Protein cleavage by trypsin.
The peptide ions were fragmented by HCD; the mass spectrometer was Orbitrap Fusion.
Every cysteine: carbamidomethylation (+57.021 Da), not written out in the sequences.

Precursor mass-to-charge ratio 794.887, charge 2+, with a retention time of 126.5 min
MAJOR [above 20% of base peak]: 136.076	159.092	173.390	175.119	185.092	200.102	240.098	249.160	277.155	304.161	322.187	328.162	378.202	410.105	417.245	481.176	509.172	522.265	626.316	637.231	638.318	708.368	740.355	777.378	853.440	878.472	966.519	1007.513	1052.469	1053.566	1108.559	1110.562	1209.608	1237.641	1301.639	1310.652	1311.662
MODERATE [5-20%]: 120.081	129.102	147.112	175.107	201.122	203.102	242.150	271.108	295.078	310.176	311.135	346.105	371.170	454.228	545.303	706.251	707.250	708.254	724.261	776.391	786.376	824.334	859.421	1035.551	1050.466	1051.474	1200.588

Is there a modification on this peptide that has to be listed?
Yes, this peptide has oxidation on M4.

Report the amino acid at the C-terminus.
K, that is, lysine.

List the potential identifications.
WTTM[+15.9949]SILNTAGSYK
Confidence: confident, 99%
Could also be: -

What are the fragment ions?
y1 (147.112) | y2 (310.176) | y4 (454.228) | y6 (626.316) | y7 (740.355) | y8 (853.440) | y9 (966.519) | y11 (1200.588) | y12 (1301.639) | y1-H2O (129.102) | y10-H2O (1035.551) | y12-CH4SO (1237.641) | b3-H2O (371.170) | p-NH3++ (786.376) | Imm-Y (136.076) | Imm-W (159.092)

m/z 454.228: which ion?
What appears at m/z 454.228 is y4, namely the last 4 residues (GSYK), charge 1+.